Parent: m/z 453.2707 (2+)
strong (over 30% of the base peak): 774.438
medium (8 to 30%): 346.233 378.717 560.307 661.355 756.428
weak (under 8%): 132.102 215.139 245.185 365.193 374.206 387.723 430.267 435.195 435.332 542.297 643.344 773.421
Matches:
- LPYSVTLI | good
Modified residues: none
Calculated monoisotopic mass: 904.5270 Da
Bonds covered: 4 of 7
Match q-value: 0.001
Protein's organism: Homo sapiens
Peaks accounted for: 774.438 b7, 560.307 b5, 661.355 b6, 346.233 y3, 756.428 b7-H2O, 245.185 y2, 132.102 y1, 215.139 int TL, 643.344 b6-H2O, 542.297 b5-H2O, 374.206 b3

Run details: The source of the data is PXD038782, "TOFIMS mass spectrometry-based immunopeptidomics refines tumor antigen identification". Organism of origin: Homo sapiens. The study implements ion mobility timsTOF mass spectrometry for immunopeptidomics of HLA-presented peptides and compares it with orbitrap-based immunopeptidomics on benign and malignant primary samples of solid tissue and hematological origin. Benign tissue immunopeptidomes were used to build reference databases and to identify tumor antigens. Recorded for this sample: extract: HLA ligand immunoaffinity purification; method: Orbitrap Fusion Lumos DDA. Enzyme field: none; sample not digested. MS2 fragmentation method: CID.